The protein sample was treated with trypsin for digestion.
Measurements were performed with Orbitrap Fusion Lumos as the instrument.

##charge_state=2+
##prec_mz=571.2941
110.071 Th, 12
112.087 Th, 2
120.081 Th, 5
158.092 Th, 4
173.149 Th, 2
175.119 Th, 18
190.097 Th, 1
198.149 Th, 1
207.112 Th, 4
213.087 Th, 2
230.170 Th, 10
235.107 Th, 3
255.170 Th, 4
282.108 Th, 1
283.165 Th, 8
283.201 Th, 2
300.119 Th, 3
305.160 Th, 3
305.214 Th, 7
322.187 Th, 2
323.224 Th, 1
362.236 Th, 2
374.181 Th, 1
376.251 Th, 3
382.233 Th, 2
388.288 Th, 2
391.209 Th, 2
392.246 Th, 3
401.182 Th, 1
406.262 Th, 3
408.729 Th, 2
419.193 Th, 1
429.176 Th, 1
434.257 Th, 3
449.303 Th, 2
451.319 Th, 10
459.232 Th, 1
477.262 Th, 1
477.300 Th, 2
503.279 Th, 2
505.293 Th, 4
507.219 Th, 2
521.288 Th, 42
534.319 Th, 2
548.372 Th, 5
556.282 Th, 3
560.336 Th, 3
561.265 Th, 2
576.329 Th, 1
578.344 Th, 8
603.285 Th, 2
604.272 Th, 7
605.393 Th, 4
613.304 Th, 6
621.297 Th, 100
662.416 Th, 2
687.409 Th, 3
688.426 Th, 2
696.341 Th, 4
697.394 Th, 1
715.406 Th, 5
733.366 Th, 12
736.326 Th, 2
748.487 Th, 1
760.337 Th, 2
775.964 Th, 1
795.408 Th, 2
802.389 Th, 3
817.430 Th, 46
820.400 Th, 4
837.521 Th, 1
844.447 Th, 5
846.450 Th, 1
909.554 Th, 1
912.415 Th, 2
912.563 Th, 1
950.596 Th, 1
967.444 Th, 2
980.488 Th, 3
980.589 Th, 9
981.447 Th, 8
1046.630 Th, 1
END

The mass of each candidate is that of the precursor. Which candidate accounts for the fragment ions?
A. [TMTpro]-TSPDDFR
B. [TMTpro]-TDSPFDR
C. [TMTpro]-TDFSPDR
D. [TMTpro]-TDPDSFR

D, sequence [TMTpro]-TDPDSFR. Matched b and y fragment ions: 5 for A, 5 for B, 5 for C and 8 for D.

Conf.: 98%
Peak identities: 175.119 is y1, 322.187 is y2, 621.297 is y5, 736.326 is y6, 406.262 is b1, 521.288 is b2, 733.366 is b4, 820.400 is b5, 158.092 is y1-NH3, 305.160 is y2-NH3, 391.209 is y3-H2O, 507.219 is y4-NH3, 603.285 is y5-H2O, 604.272 is y5-NH3, 503.279 is b2-H2O, 802.389 is b5-H2O, 207.112 is int. SF-CO, 213.087 is int. DP, 235.107 is int. SF, 282.108 is int. PDS-H2O, 300.119 is int. PDS, 112.087 is Imm-R-NH3, 120.081 is Imm-F, 305.214 is intact tag